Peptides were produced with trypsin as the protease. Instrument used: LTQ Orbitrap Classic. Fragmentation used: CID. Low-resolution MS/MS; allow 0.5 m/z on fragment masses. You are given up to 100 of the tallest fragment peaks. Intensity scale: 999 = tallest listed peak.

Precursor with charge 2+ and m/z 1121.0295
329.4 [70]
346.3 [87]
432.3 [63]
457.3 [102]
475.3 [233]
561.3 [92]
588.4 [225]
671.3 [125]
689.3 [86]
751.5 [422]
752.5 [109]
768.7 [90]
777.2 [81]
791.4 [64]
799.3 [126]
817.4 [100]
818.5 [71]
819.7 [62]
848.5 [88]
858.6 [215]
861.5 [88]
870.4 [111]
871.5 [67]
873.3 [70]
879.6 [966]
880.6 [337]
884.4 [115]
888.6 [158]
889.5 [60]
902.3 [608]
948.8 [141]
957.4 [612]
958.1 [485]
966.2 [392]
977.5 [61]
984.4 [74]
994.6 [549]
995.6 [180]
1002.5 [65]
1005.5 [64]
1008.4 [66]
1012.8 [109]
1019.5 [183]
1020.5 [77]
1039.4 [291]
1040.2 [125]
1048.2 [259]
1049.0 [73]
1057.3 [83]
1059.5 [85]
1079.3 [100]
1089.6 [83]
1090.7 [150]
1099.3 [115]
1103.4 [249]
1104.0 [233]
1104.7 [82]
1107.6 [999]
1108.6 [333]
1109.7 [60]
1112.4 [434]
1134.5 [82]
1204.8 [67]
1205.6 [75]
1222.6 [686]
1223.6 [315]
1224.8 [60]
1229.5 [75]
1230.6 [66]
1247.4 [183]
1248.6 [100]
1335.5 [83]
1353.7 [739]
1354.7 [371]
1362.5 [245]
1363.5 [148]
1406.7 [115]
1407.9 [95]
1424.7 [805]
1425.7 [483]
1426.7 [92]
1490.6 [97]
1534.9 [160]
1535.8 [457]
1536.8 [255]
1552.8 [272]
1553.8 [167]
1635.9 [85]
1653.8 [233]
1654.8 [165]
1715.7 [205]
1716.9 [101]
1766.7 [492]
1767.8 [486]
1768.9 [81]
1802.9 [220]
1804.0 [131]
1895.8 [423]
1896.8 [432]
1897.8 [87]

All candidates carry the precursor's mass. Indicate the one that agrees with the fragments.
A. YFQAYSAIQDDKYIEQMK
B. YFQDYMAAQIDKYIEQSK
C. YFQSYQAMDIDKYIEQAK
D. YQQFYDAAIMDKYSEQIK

C, i.e. YFQSYQAMDIDKYIEQAK. The matched b and y ions number 5 for A, 7 for B, 32 for C and 3 for D.

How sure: almost certain
Ions assigned: y3+ 346.3; y4+ 475.3; y5+ 588.4; y6+ 751.5; y7+ 879.6; y8+ 994.6; y9+ 1107.6; y10+ 1222.6; y11+ 1353.7; y12+ 1424.7; y13+ 1552.8; y13++ 777.2; y14+ 1715.7; y14++ 858.6; y15+ 1802.9; y15++ 902.3; y16++ 966.2; b5+ 689.3; b6+ 817.4; b7+ 888.6; b8+ 1019.5; b9+ 1134.5; b10+ 1247.4; b11+ 1362.5; b12+ 1490.6; b13+ 1653.8; b14+ 1766.7; b15+ 1895.8; y7-H2O+ 861.5; y8-NH3+ 977.5; y9-H2O+ 1089.6; y10-H2O+ 1204.8; y10-NH3+ 1205.6; y12-H2O+ 1406.7; b5-H2O+ 671.3; b6-H2O+ 799.3; b7-H2O+ 870.4; b8-NH3+ 1002.5; b10-H2O+ 1229.5; prec-H2O++ 1112.4; y6+ 13C 752.5; y7+ 13C 880.6; b7+ 13C 889.5; y8+ 13C 995.6; b8+ 13C 1020.5; y9+ 13C 1108.6; y10+ 13C 1223.6; b10+ 13C 1248.6; y11+ 13C 1354.7; b11+ 13C 1363.5; y12-H2O+ 13C 1407.9; y12+ 13C 1425.7; y13+ 13C 1553.8; b13+ 13C 1654.8; y14+ 13C 1716.9; b14+ 13C 1767.8; y15+ 13C 1804.0; b15+ 13C 1896.8